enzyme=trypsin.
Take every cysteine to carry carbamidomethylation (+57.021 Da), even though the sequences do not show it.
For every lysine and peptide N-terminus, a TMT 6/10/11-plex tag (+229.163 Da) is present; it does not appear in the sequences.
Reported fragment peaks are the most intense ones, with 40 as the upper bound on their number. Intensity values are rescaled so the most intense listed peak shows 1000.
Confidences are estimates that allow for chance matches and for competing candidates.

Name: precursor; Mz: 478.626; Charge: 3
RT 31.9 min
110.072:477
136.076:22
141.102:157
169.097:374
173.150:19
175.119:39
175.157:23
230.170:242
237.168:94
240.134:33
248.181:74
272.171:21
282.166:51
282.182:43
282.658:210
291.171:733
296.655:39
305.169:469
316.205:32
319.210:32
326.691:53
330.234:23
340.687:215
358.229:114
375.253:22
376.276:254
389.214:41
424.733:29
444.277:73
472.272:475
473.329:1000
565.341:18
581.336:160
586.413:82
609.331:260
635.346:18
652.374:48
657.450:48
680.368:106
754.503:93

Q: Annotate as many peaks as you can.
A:
376.276 y1
473.329 y2
237.168 y2^2
586.413 y3
657.450 y4
754.503 y5
358.229 b1
472.272 b2
609.331 b3
305.169 b3^2
680.368 b4
340.687 b4^2
389.214 b5^2
424.733 b6^2
296.655 b3-NH3^2
330.234 a1
444.277 a2
581.336 a3
652.374 a4
141.102 int. AP-CO
169.097 int. AP
240.134 int. APA
282.182 int. PAL
110.072 immonium H
230.170 tag ion

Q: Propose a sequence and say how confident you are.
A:
  QNHAPALPK (secure, 99%)

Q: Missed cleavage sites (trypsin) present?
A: Missed cleavages: none.

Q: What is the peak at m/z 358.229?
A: The signal at m/z 358.229 is annotated b1: the first residue (Q), charge 1+.

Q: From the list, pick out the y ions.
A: y1, y2, y3, y4 and y5.

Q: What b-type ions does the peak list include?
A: b1, b2, b3, b4, b5 and b6.